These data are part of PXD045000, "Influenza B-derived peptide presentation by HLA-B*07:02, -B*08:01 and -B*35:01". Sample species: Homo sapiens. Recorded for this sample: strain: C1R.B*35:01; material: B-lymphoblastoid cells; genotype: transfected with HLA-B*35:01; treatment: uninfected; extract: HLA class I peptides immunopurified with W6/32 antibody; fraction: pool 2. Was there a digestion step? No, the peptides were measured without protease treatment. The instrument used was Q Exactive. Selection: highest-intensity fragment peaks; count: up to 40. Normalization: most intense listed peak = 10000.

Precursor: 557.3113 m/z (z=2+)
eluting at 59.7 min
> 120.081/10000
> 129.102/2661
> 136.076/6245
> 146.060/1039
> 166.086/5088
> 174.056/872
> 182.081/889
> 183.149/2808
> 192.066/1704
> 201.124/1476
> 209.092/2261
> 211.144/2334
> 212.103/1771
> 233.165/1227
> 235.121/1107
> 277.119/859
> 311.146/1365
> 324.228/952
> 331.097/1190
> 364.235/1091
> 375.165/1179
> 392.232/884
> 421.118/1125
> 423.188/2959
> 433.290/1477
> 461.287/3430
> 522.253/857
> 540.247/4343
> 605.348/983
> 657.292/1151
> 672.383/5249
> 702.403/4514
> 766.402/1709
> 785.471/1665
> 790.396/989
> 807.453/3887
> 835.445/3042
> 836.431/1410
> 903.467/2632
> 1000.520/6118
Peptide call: LPLLHPNYF (confident)
Modifications: none
Bond coverage: 6 of 8
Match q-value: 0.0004
Source protein: Kelch-like protein 24 (KLHL24, Q6TFL4)
Position in protein: 257-265
Organism: Homo sapiens
Order not fixed by the main ion series: L4-H5, P6-N7
Fragment matches: 166.086 [y1]; 540.247 [y4]; 790.396 [y6]; 903.467 [y7]; 1000.520 [y8]; 211.144 [b2]; 324.228 [b3]; 785.471 [b7]; 183.149 [a2]; 212.103 [int PN]; 235.121 [int HP]; 364.235 [int LLH]; 375.165 [int PNY]; 461.287 [int PLLH]; 672.383 [int PLLHPN]; 120.081 [imm. F]; 136.076 [imm. Y]